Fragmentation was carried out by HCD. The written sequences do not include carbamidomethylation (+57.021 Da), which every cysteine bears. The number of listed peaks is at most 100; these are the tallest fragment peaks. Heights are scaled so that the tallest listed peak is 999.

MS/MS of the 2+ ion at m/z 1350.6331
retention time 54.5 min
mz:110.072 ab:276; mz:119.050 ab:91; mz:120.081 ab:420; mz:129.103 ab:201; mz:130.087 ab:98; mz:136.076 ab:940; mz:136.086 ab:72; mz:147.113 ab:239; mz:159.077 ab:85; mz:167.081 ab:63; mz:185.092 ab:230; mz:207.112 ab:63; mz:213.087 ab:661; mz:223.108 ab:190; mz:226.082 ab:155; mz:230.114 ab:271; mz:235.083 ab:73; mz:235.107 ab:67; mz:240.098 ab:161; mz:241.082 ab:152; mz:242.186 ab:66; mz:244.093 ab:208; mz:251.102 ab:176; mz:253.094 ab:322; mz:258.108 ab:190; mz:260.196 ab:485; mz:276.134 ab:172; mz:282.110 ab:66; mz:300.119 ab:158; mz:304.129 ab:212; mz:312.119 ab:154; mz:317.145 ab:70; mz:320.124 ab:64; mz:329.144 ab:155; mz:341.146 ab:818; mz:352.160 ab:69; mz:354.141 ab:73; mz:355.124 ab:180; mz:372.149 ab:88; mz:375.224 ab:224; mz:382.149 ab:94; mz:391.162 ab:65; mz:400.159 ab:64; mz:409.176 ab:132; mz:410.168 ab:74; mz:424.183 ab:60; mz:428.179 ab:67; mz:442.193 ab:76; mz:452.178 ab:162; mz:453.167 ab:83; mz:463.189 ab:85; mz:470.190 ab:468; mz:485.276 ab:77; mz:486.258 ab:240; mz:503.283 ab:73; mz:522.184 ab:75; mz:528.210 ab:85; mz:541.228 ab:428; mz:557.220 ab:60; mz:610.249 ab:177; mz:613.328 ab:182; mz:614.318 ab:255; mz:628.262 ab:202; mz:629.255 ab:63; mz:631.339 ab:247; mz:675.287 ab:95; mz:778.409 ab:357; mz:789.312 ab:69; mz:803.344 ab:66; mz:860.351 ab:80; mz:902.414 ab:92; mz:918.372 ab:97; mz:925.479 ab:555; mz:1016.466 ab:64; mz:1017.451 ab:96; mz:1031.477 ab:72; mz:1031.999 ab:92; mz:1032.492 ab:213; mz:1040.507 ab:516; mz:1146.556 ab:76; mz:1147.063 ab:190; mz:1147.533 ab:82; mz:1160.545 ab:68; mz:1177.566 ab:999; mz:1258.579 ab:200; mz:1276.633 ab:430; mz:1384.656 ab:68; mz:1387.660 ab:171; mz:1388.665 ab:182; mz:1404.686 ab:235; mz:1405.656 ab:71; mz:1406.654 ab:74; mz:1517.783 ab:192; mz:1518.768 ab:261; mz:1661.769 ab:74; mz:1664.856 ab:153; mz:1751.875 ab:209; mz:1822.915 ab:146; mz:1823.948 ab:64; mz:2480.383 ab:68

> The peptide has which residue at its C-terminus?
K, lysine.

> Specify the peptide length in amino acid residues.
Peptide length = 23 residues.

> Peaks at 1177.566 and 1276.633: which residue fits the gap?
The gap comes to 99.067. The residue that fits is valine (V), residue mass 99.068.

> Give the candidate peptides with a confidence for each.
ASYSPDQEASFLQVHDFFQQDLK (confidence 99%)

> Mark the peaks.
147.113 y1, 260.196 y2, 375.224 y3, 503.283 y4, 631.339 y5, 778.409 y6, 925.479 y7, 1040.507 y8, 1177.566 y9, 1276.633 y10, 1404.686 y11, 1517.783 y12, 1664.856 y13, 1751.875 y14, 1822.915 y15, 1146.556 y19(2+), 159.077 b2, 409.176 b4, 129.103 y1-H2O, 130.087 y1-NH3, 242.186 y2-H2O, 485.276 y4-H2O, 486.258 y4-NH3, 613.328 y5-H2O, 614.318 y5-NH3, 1160.545 y9-NH3, 1387.660 y11-NH3, 1031.999 y17-NH3(2+), 304.129 b3-H2O, 391.162 b4-H2O, 860.351 b8-H2O, 167.081 int. SP-H2O, 185.092 int. SP, 207.112 int. SF-CO, 213.087 int. PD, 223.108 int. SY-CO, 230.114 int. QE-CO, 235.107 int. SF, 240.098 int. QE-H2O, 244.093 int. DQ, 251.102 int. SY, 253.094 int. HD, 258.108 int. QE, 276.134 int. FQ, 282.110 int. SPD-H2O, 300.119 int. SPD, 329.144 int. QEA, 341.146 int. PDQ, 352.160 int. VHD, 372.149 int. QQD, 400.159 int. HDF, 410.168 int. DFF, 428.179 int. SPDQ, 470.190 int. PDQE, 541.228 int. PDQEA, 628.262 int. PDQEAS, 110.072 imm H, 120.081 imm F, 136.076 imm Y, 1032.492 y17-NH3(2+) M+1, 1147.063 y19(2+) M+1, 1388.665 y11-NH3 M+1

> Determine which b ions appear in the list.
b2 and b4.

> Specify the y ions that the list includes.
y1, y2, y3, y4, y5, y6, y7, y8, y9, y10, y11, y12, y13, y14, y15 and y19.

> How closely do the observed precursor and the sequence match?
The expected m/z is 1350.6325, making the error +0.5 ppm.

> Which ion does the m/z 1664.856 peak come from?
Assignment for m/z 1664.856: y13, i.e. the last 13 residues (FLQVHDFFQQDLK), charge 1+.